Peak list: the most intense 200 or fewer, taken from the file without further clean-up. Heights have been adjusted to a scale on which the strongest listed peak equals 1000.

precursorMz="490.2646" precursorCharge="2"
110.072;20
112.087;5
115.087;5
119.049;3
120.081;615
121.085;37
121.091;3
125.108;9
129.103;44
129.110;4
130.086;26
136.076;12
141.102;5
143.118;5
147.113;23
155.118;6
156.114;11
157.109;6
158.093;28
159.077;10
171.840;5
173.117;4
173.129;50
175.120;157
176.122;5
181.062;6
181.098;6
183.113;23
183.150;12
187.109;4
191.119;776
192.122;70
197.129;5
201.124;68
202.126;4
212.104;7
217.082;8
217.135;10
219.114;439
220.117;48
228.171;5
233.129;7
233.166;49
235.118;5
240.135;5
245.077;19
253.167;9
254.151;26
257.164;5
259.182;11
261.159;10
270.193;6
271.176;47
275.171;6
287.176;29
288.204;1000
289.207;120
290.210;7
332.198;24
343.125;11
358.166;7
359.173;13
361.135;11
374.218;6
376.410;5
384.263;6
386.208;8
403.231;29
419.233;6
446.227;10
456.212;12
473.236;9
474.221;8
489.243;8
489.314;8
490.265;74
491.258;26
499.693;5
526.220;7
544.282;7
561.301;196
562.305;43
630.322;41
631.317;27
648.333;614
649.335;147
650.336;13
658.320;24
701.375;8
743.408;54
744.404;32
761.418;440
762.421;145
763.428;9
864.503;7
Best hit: AFLSASDLR
Estimated confidence: 99%
Modifications: none; Chemical formula: C43H70N12O14; Calculated mass: 978.5134 Da; Matched intensity: 90%; Bonds covered: 6 of 8; From protein: Zinc finger protein 668 (ZNF668, Q96K58); Species: Homo sapiens; Measured neutral mass: 978.515 Da; Stretches of unproven order: A1-F2, A5-S6
Assigned peaks:
* 112.087 = Imm-R-17
* 120.081 = Imm-F
* 121.085 = Imm-F M+1
* 157.109 = y1-18
* 158.093 = y1-17
* 159.077 = internal SA
* 173.129 = internal LS-28
* 175.120 = y1
* 176.122 = y1 M+1
* 183.113 = internal LS-18
* 191.119 = a2
* 192.122 = a2 M+1
* 201.124 = internal LS
* 202.126 = internal LS M+1
* 219.114 = b2
* 220.117 = b2 M+1
* 233.166 = internal FL-28
* 261.159 = internal FL
* 270.193 = y2-18
* 271.176 = y2-17
* 288.204 = y2
* 289.207 = y2 M+1
* 290.210 = y2 M+2
* 332.198 = b3
* 361.135 = internal SASD
* 386.208 = y3-17
* 403.231 = y3
* 419.233 = b4
* 473.236 = y4-17
* 490.265 = p^2+
* 561.301 = y5
* 562.305 = y5 M+1
* 630.322 = y6-18
* 648.333 = y6
* 649.335 = y6 M+1
* 650.336 = y6 M+2
* 743.408 = y7-18
* 744.404 = y7-18 M+1
* 761.418 = y7
* 762.421 = y7 M+1
* 763.428 = y7 M+2

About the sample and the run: Sample from Homo sapiens. The proteins underwent trypsin digestion. Fragmentation method: HCD.